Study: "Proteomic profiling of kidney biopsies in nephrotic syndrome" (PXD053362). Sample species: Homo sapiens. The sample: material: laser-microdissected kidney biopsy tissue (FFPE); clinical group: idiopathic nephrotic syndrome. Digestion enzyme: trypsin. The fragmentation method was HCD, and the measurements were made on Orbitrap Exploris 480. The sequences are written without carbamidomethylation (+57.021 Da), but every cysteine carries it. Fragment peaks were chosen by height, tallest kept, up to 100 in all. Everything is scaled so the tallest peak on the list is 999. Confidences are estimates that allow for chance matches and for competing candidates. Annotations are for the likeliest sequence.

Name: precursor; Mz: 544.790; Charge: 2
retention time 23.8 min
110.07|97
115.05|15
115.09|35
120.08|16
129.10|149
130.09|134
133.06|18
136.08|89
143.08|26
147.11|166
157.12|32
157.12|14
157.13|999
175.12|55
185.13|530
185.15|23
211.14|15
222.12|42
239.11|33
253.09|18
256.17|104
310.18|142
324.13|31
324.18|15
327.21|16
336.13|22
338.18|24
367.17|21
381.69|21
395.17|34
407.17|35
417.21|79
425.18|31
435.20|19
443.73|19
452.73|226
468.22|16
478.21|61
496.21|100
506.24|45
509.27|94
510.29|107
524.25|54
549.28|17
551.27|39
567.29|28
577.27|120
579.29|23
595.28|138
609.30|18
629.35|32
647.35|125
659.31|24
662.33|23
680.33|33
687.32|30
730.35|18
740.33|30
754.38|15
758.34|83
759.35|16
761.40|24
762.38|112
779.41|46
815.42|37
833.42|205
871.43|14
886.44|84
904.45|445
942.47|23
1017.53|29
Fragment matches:
- y1 +K, 147.11
- y2 +Y, 310.18
- y4 +TV, 510.29
- y5 +H, 647.35
- y5^2+, 324.18
- y6 +D, 762.38
- y6^2+, 381.69
- y7 +A, 833.42
- y7^2+, 417.21
- y8 +A, 904.45
- y8^2+, 452.73
- y9 +L, 1017.53
- y9^2+, 509.27
- b2 +AL, 185.13
- b3 +A, 256.17
- b4 +A, 327.21
- b6 +DH, 579.29
- b7 +T, 680.33
- b8 +V, 779.41
- b9 +Y, 942.47
- y1-H2O, 129.10
- y1-NH3, 130.09
- y5-H2O, 629.35
- y7-H2O, 815.42
- y8-H2O, 886.44
- y8-H2O^2+, 443.73
- b7-H2O, 662.33
- b8-H2O, 761.40
- a2, 157.13
- AA-CO internal, 115.09
- AA internal, 143.08
- HT internal, 239.11
- DH internal, 253.09
- ADH internal, 324.13
- HTV internal, 338.18
- AADH internal, 395.17
- ADHT internal, 425.18
- imm H, 110.07
- imm Y, 136.08
Best candidate: ALAADHTVYK
Confidence in the match: high
Molecular formula: C49H77N13O15
Matched intensity: 79%
Backbone bonds with an ion: 9 of 9
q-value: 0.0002
Peptide ends: one end was not made by the enzyme